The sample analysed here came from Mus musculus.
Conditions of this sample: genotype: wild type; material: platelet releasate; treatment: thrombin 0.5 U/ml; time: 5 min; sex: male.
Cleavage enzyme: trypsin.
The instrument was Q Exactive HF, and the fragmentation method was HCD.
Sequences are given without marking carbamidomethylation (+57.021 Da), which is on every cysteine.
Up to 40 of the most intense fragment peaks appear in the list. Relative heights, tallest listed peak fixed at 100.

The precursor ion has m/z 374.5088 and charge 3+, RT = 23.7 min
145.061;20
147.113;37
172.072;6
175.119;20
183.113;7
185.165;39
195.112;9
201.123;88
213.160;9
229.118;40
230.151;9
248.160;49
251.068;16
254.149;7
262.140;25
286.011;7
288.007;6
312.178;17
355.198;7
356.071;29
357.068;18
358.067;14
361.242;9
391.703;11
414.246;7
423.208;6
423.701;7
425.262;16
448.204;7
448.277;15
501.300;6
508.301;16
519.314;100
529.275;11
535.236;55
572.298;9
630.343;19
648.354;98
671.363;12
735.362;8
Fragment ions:
y1	175.119
y2	312.178
y3	425.262
y4	572.298
y5	735.362
b2	145.061
y4-CH4SO	508.301
y5-CH4SO	671.363
y6-NH3²⁺	423.701
First choice: SGNQYM[Oxidation]LHR
Estimated probability: 0.90
Mods: oxidation on M6 | Mass error: -3.4 ppm | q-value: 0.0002 | From protein: Kininogen-1 (Kng1, O08677) | Protein positions: 50-58 | Neutral mass: 1120.505 Da